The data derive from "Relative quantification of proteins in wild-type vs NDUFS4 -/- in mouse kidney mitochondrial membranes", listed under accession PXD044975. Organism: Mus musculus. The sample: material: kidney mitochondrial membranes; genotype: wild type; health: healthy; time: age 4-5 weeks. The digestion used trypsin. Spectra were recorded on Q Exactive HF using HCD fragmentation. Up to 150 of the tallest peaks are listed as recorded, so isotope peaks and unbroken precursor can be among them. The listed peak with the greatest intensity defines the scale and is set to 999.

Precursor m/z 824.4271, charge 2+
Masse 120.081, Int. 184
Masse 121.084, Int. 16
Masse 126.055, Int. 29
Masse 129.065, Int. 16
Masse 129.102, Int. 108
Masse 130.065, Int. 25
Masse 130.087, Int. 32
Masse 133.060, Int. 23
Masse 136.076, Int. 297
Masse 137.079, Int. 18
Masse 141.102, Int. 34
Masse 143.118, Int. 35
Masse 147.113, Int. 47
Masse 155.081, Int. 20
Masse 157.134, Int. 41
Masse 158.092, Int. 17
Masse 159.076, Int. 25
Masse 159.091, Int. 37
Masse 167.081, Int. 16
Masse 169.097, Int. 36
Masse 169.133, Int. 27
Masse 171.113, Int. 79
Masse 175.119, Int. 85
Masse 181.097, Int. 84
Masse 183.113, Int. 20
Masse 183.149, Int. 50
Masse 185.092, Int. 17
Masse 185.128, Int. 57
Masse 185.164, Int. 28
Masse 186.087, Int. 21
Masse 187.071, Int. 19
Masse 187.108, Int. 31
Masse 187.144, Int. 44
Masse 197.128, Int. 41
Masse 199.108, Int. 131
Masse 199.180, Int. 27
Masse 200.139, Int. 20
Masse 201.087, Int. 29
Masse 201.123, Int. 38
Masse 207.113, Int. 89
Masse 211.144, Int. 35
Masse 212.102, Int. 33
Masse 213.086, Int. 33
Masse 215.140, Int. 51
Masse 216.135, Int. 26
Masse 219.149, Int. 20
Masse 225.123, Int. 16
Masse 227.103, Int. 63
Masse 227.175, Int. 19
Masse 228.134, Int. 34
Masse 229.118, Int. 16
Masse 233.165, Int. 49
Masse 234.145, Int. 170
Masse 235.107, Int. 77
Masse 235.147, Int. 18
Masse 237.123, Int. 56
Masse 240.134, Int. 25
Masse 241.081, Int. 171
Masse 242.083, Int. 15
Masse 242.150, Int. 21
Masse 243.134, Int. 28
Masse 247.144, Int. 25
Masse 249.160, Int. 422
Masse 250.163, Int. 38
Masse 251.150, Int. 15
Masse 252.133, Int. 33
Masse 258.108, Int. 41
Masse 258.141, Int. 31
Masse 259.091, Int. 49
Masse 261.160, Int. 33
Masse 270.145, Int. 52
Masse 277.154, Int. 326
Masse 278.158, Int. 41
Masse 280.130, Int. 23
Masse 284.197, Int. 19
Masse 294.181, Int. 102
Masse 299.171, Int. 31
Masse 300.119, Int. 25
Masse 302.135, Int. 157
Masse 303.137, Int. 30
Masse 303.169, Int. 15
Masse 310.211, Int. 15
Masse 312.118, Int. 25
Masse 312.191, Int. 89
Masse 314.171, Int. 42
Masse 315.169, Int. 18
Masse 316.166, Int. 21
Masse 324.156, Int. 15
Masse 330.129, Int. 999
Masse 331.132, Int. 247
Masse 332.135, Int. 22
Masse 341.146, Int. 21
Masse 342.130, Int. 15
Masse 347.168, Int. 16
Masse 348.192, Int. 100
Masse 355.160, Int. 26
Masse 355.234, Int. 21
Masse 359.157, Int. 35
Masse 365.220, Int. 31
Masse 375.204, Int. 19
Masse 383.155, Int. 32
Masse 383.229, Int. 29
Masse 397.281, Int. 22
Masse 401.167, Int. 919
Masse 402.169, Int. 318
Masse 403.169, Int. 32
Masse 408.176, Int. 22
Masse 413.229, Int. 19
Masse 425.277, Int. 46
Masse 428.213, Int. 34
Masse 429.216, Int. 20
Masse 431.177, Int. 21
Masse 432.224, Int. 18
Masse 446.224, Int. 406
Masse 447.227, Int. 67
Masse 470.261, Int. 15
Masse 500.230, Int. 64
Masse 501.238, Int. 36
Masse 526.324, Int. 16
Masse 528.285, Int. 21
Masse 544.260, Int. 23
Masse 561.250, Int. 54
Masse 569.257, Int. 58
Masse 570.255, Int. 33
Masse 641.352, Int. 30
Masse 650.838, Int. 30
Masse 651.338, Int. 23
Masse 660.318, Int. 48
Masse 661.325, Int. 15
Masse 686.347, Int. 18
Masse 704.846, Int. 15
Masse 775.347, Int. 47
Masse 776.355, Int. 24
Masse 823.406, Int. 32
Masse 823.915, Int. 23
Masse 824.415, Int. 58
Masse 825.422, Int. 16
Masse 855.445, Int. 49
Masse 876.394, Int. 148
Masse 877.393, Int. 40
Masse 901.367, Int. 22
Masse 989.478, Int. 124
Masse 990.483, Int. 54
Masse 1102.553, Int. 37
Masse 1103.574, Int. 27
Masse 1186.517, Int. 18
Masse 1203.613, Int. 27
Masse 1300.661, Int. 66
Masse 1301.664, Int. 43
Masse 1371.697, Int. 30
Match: YLAPTILTDVDPN[+0.9840]SK
Probability correct: 99%
PTMs: deamidation on N13
Chemical formula: C74H118N16O26
Theoretical neutral mass: 1646.8403 Da
Intensity explained: 49%
Bond coverage: 12 of 14
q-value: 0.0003
Order not shown by the fragments: Y1-L2, P12-N13
Explained peaks:
  330.129 internal DVD
  249.160 a2
  446.224 y4
  277.154 b2
  136.076 imm(Y)
  331.132 internal DVD 13C
  234.145 y2
  876.394 y8
  989.478 y9
  129.102 y1-H2O
  294.181 internal PTI-H2O
  348.192 b3
  312.191 internal PTI
  447.227 y4 13C
  1300.661 y12
  561.250 y5
  990.483 y9 13C
  270.145 internal APT
  660.318 y6
  775.347 y7
  147.113 y1
  425.277 internal PTIL
  1301.664 y12 13C
  278.158 b2 13C
  877.393 y8 13C
  250.163 a2 13C
  1102.553 y10
  428.213 y4-H2O
  252.133 internal APT-H2O
  130.087 y1-NH3
  650.838 y12 2+
  641.352 internal PTILTD
  1371.697 y13
  383.229 internal LAPT
  1203.613 y11
  216.135 y2-H2O
  300.119 internal PN[+0.9840]S
  776.355 y7 13C
  651.338 y12 2+ 13C
  332.135 internal DVD 13C2
  431.177 internal TDVD
  528.285 b5-H2O
  429.216 y4-H2O 13C
  235.147 y2 13C
  137.079 imm(Y) 13C
  686.347 y13 2+
  526.324 internal PTILT
  661.325 y6 13C